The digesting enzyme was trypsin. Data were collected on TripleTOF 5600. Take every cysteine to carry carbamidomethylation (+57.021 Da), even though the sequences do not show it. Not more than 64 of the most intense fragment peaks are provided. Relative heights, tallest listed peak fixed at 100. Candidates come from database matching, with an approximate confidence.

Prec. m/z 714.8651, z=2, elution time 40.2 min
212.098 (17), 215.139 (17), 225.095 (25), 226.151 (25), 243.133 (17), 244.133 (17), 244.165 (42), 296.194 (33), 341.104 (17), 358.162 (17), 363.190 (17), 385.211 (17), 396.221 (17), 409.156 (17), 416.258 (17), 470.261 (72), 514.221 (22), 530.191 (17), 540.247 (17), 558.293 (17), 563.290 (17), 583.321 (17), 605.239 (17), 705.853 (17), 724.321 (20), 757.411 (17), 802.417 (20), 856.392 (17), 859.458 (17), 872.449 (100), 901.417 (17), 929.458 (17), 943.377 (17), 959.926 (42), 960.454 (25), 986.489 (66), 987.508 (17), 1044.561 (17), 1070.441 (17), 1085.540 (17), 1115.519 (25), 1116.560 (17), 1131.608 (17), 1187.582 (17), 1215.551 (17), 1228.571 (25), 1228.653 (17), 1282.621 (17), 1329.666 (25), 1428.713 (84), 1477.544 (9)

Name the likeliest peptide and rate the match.
VTIENDSSLPEPK (0.99)

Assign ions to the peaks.
- 244.165: y2
- 296.194: b3-H2O
- 385.211: internal SSLP
- 470.261: y4
- 705.853: parent-H2O²⁺
- 757.411: y7
- 872.449: y8
- 986.489: y9
- 1115.519: y10
- 1282.621: b12
- 1329.666: y12

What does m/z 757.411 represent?
m/z 757.411 is due to y7, that is, the last 7 residues (SSLPEPK), charge 1+.

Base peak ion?
It is y8 at m/z 872.449: the last 8 residues (DSSLPEPK), charge 1+.